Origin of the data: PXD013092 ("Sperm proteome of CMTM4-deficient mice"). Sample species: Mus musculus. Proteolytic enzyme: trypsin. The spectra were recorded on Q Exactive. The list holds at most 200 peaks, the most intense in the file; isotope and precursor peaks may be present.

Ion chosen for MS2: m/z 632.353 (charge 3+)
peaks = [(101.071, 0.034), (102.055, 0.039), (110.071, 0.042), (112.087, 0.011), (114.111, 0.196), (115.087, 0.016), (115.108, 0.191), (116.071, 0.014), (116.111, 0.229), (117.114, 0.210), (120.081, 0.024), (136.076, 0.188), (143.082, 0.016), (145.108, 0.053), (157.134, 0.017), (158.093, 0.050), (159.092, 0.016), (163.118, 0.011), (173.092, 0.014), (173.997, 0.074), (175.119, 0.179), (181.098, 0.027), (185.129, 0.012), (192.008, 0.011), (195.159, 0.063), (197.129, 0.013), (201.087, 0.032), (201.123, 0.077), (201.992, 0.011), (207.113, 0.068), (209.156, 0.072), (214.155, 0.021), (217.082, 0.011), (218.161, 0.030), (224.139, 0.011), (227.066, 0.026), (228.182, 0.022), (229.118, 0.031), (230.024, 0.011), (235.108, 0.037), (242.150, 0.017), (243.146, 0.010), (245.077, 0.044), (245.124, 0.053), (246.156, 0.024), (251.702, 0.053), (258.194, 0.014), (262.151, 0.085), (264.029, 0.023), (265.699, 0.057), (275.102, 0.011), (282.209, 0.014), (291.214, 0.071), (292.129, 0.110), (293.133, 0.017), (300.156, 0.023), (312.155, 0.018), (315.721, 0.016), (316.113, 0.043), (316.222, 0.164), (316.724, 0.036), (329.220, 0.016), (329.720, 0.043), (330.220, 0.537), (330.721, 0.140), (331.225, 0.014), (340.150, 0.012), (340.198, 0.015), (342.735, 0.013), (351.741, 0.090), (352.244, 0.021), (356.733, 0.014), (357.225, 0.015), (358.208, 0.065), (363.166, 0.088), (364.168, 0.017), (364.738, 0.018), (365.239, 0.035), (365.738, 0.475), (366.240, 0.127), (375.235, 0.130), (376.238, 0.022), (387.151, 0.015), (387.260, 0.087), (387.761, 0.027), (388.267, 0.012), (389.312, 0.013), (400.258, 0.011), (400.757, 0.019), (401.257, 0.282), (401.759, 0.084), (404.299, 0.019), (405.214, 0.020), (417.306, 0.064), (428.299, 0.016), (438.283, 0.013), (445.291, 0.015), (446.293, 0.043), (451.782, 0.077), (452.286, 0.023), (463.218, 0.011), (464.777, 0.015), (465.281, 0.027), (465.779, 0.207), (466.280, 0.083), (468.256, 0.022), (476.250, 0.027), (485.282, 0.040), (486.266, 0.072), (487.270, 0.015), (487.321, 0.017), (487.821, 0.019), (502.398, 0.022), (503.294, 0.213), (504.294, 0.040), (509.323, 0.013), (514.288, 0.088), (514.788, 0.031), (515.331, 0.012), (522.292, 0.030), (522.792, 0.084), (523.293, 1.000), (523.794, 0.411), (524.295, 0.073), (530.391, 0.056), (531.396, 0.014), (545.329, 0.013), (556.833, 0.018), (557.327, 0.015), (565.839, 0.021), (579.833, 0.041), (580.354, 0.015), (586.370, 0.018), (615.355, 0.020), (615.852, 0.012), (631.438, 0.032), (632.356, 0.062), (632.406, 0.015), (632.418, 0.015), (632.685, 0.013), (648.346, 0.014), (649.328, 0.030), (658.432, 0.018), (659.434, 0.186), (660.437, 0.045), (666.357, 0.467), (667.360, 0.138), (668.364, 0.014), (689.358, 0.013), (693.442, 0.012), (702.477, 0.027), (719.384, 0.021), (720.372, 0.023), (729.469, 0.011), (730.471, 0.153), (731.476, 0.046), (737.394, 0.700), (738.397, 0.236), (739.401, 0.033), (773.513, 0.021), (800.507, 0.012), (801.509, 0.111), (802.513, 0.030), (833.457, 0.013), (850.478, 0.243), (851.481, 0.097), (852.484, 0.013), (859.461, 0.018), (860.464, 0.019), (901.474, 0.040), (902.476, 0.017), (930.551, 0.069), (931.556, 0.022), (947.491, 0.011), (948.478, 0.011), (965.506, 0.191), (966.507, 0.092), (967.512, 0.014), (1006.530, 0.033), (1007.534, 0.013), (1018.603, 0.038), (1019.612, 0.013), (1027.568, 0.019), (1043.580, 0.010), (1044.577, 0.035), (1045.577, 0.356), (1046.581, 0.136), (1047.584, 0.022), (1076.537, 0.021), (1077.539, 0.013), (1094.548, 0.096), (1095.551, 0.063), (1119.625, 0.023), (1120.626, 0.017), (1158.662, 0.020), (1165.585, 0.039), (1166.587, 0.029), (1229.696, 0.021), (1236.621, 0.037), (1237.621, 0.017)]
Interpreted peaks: 175.119 y1, 262.151 y2, 375.235 y3, 503.294 y4, 666.357 y5, 737.394 y6, 850.478 y7, 965.506 y8, 1094.548 y9, 1165.585 y10, 1236.621 y11, 417.306 b1, 209.156 b1^2, 530.391 b2, 265.699 b2^2, 659.434 b3, 330.220 b3^2, 730.471 b4, 365.738 b4^2, 801.509 b5, 401.257 b5^2, 930.551 b6, 465.779 b6^2, 1045.577 b7, 523.293 b7^2, 1158.662 b8, 579.833 b8^2, 1229.696 b9, 615.355 b9^2, 158.093 y1-17, 245.124 y2-17, 357.225 y3-18, 358.208 y3-17, 485.282 y4-18, 486.266 y4-17, 243.146 y4-18^2, 648.346 y5-18, 649.328 y5-17, 719.384 y6-18, 720.372 y6-17, 833.457 y7-17, 947.491 y8-18, 948.478 y8-17, 1076.537 y9-18, 356.733 b4-18^2, 1027.568 b7-18, 514.288 b7-18^2, 389.312 a1, 502.398 a2, 702.477 a4, 773.513 a5, 632.356 precursor^3, 115.087 int(AA-28), 143.082 int(AA), 157.134 int(IA-28), 173.092 int(EA-28), 185.129 int(IA), 201.087 int(EA), 201.123 int(LS), 207.113 int(AY-28), 214.155 int(QL-28), 217.082 int(ED-28), 227.066 int(ED-18), 229.118 int(DI), 235.108 int(AY), 242.150 int(QL), 245.077 int(ED), 292.129 int(YQ), 300.156 int(DIA), 316.113 int(AED), 363.166 int(AYQ), 387.151 int(AAED), 405.214 int(YQL), 463.218 int(DIAY), 476.250 int(IAYQ), 101.071 immonium Q, 102.055 immonium E, 112.087 immonium R-17, 136.076 immonium Y, 145.108 whole tag, 114.111 reporter ion, 115.108 reporter ion, 116.111 reporter ion, 117.114 reporter ion, 293.133 int(YQ) isotope, 330.721 b3^2 isotope, 331.225 b3^2 2nd isotope, 364.168 int(AYQ) isotope, 366.240 b4^2 isotope, 376.238 y3 isotope, 401.759 b5^2 isotope, 466.280 b6^2 isotope, 487.270 y4-17 isotope, 504.294 y4 isotope, 514.788 b7-18^2 isotope, 523.794 b7^2 isotope, 524.295 b7^2 2nd isotope, 531.396 b2 isotope, 615.852 b9^2 isotope, 632.685 precursor^3 isotope, 660.437 b3 isotope, 667.360 y5 isotope, 668.364 y5 2nd isotope, 731.476 b4 isotope, 738.397 y6 isotope, 739.401 y6 2nd isotope, 802.513 b5 isotope, 851.481 y7 isotope, 852.484 y7 2nd isotope, 931.556 b6 isotope, 966.507 y8 isotope, 967.512 y8 2nd isotope, 1046.581 b7 isotope, 1047.584 b7 2nd isotope, 1077.539 y9-18 isotope, 1095.551 y9 isotope, 1166.587 y10 isotope, 1237.621 y11 isotope
Shortlist:
* (itraq4)-K(itraq4)LEAAEDIAYQLSR (99%)
Formula: C78[13C]6H139N21[15N]2O26 | Intensity explained: 83% | Bonds covered: 13 of 13 | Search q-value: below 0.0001 | Observed mass: 1894.037 Da | Order not fixed by the main ion series: none